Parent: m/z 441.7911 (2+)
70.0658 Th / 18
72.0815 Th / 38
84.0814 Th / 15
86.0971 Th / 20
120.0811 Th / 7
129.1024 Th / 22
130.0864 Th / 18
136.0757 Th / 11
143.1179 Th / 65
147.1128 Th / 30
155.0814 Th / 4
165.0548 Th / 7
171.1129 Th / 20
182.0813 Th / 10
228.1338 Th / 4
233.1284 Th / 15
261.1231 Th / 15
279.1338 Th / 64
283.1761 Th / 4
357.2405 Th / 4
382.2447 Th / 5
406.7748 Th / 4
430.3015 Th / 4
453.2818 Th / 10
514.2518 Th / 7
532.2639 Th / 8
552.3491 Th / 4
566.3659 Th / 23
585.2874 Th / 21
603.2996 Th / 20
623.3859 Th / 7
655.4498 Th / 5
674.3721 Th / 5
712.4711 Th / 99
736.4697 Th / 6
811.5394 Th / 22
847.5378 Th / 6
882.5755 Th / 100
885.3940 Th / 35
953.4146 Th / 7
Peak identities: 147.1128 (y1) | 430.3015 (y4) | 655.4498 (y6) | 712.4711 (y7) | 811.5394 (y8) | 171.1129 (b2) | 228.1338 (b3) | 453.2818 (b5) | 552.3491 (b6) | 623.3859 (b7) | 736.4697 (b8) | 129.1024 (y1-H2O) | 130.0864 (y1-NH3) | 143.1179 (a2) | 882.5755 (parent) | 155.0814 (internal-GP) | 283.1761 (internal-GPK) | 382.2447 (internal-VGPK) | 70.0658 (Imm-P) | 72.0815 (Imm-V) | 84.0814 (Imm-K-NH3) | 86.0971 (Imm-L/I)
Top candidate: AVGPKVALK
Probability correct: 99%
PTMs: none
Elemental formula: C41H75N11O10
Precursor error: -2.5 ppm
Explained intensity: 66%
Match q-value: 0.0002
Source protein: Disintegrin and metalloproteinase domain-containing protein 8 (ADAM8, P78325)
Protein positions: 801-809
Organism: Homo sapiens
Observed mass: 881.568 Da

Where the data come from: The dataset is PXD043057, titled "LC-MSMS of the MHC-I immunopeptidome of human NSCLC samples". The biological material was derived from Homo sapiens. Sample details: material: lung tumor tissue; clinical group: non-small cell lung carcinoma; extract: MHC class I immunoprecipitation (W6/32), eluted peptides. Data were acquired on peptides that had not been treated with a protease. Data acquired on orbitrap.